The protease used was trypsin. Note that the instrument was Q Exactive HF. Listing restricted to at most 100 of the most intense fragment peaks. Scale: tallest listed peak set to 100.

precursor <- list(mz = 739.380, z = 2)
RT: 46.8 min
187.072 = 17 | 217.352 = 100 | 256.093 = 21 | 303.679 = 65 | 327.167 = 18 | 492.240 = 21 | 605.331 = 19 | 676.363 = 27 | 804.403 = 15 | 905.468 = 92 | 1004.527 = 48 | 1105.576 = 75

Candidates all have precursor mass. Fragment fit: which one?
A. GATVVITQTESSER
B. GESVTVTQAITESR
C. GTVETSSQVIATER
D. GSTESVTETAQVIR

Candidate B, GESVTVTQAITESR.

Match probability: 0.99
Annotated peaks:
492.24	y4
605.33	y5 +I
676.36	y6 +A
905.47	y8 +TQ
1004.53	y9 +V
1105.58	y10 +T
187.07	b2 +GE
256.09	b3-H2O